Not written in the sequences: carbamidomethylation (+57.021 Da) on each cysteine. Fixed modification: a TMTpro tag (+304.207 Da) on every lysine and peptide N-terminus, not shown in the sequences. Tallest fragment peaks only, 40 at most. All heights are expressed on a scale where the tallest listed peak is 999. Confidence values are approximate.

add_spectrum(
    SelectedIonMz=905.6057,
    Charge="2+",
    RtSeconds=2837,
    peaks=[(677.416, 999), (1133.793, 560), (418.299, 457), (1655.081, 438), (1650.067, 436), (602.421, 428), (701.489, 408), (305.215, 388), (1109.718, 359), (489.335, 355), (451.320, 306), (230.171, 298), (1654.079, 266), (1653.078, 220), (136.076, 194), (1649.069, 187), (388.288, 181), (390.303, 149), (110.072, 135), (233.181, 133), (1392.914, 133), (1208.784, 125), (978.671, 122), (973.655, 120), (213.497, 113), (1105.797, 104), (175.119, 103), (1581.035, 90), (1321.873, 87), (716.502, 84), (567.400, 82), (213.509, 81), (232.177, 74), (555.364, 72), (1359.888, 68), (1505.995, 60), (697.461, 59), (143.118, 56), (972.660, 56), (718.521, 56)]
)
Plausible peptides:
1. LALEKVPK - good
Modified residues: only the fixed ones
Molecular formula: C66[13C]21H151N13[15N]6O20
Calculated mass: 1809.1909 Da
Matched intensity: 29%
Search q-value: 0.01
Protein's organism: Homo sapiens
Neutral mass: 1809.197 Da
Marked peaks: 451.320 y1, 1208.784 y5, 1321.873 y6, 1392.914 y7, 418.299 b1, 489.335 b2, 602.421 b3, 1359.888 b7, 390.303 a1, 305.215 whole tag

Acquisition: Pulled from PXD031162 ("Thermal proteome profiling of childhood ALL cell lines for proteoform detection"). organism=Homo sapiens. Experimental condition: material: cells; health: childhood B cell precursor acute lymphoblastic leukemia; extract: soluble protein after heat treatment; fraction: 55. Protease used: trypsin. How were the spectra acquired? On Q Exactive HF, using HCD.